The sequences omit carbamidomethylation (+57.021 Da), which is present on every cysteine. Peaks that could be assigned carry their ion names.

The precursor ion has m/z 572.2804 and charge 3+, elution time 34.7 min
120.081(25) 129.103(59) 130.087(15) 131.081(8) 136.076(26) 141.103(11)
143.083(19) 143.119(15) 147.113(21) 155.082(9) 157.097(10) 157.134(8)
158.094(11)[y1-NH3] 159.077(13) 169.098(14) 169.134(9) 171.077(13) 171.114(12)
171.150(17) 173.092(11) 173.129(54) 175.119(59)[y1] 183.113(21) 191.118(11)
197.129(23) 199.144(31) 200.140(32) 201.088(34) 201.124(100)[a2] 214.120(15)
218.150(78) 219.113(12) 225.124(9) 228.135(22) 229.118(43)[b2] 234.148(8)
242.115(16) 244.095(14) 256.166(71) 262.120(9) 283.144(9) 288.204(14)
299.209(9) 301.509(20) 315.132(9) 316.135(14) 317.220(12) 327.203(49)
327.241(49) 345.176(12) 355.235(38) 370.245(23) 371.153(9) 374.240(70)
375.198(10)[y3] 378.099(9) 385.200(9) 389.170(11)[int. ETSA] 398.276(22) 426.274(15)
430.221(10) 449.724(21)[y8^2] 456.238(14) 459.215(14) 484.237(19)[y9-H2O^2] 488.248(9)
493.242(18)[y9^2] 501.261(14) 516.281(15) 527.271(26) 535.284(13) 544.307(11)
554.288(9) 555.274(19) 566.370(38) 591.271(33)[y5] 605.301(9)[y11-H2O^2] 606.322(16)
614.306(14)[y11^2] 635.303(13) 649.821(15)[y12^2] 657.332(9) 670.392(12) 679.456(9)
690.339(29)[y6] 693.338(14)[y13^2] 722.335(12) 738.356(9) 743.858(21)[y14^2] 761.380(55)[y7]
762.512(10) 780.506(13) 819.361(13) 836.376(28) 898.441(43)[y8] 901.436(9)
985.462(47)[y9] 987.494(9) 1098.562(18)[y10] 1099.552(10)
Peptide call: VETSAELSHAVSEAER
Conf.: secure, 99%
Chemical formula: C70H115N21O29; Monoisotopic mass: 1713.8170 Da; Share of listed intensity explained: 28%; Neutral mass: 1713.819 Da; Residues whose order the peaks leave open: V1-E2, S12-E13, A14-E15

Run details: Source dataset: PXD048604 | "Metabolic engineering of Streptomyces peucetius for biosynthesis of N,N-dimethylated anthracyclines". The sample is from Streptomyces peucetius subsp. caesius. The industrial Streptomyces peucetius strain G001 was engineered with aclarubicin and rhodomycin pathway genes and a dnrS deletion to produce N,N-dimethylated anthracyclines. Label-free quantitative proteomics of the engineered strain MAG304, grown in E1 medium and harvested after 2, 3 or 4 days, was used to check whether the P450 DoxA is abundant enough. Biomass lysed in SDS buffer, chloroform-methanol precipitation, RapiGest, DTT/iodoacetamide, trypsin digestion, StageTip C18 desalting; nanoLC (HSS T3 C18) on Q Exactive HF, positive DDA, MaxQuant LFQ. The protein sample was treated with trypsin for digestion. Which instrument and fragmentation? Q Exactive HF and HCD.